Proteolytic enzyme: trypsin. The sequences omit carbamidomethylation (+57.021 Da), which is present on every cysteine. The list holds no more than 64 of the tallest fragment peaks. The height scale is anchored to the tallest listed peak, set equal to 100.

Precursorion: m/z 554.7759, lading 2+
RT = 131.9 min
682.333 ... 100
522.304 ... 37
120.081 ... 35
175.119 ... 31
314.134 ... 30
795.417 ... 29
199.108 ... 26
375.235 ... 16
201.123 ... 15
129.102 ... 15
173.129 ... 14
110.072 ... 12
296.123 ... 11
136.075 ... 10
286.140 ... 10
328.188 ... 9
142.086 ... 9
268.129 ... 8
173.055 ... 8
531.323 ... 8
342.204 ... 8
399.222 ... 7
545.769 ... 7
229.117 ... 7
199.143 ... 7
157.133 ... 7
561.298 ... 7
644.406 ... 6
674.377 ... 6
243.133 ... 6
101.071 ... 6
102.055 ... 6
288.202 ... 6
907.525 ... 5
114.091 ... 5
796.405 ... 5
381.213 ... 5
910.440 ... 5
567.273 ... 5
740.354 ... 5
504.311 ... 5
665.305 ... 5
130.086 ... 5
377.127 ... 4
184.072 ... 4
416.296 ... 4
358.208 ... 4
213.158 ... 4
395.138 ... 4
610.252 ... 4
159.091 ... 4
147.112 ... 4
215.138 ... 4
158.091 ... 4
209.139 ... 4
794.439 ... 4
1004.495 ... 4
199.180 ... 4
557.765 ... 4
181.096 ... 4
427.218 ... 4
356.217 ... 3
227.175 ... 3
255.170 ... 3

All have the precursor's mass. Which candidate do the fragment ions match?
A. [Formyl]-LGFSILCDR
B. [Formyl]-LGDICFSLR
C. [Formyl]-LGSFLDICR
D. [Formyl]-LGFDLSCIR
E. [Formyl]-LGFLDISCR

B

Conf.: 0.85
Interpreted peaks: 114.091: a1 | 120.081: imm F | 142.086: b1 | 158.091: y1-NH3 | 173.055: GD internal | 173.129: SL-CO internal | 175.119: y1 | 181.096: b2-H2O | 199.108: b2 | 201.123: SL internal | 229.117: DI internal | 286.140: a3 | 288.202: y2 | 296.123: b3-H2O | 314.134: b3 | 358.208: y3-NH3 | 375.235: y3 | 377.127: CFS-H2O internal | 395.138: CFS internal | 399.222: a4 | 427.218: b4 | 522.304: y4 | 545.769: precursor-H2O(2+) | 665.305: y5-NH3 | 682.333: y5 | 795.417: y6 | 910.440: y7